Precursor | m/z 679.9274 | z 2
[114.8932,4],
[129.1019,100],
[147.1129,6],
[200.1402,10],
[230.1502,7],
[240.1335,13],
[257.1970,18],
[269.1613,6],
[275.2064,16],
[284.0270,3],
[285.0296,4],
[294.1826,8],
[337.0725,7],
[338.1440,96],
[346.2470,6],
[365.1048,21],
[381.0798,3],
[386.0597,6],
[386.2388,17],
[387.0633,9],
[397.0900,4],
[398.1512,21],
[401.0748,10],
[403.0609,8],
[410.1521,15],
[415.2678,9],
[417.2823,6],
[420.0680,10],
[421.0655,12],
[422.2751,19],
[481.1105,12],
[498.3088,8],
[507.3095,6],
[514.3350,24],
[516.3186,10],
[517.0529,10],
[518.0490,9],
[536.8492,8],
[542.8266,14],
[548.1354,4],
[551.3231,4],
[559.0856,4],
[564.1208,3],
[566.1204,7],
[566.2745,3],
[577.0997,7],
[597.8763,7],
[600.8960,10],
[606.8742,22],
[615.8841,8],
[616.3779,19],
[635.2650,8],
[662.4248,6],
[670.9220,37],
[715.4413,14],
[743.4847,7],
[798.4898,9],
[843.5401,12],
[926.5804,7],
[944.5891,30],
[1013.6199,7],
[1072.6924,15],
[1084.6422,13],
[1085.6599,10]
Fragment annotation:
  129.1019 y1-H2O
  147.1129 y1
  257.1970 y2-H2O
  269.1613 b3-H2O
  275.2064 y2
  346.2470 y3
  386.2388 int(TKVG)
  415.2678 b4
  417.2823 y4
  422.2751 y9++
  498.3088 b5-H2O
  507.3095 b11++
  516.3186 b5
  536.8492 y11++
  542.8266 b12++
  597.8763 b13-H2O++
  600.8960 y12++
  606.8742 b13++
  616.3779 y7
  670.9220 precursor-H2O++
  715.4413 y8
  743.4847 b7
  843.5401 y9
  926.5804 y10-H2O
  944.5891 y10
  1013.6199 b11
  1072.6924 y11
  1084.6422 b12
ID: GTKKTKVGAAAAKK - 99%
PTMs: none; Order not shown by the fragments: G1-T2, G8-A10

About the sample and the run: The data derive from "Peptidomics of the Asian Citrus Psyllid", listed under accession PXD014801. Sample origin: Diaphorina citri. Digestion protocol: none (no protease). The measurements were made on Orbitrap Fusion Lumos.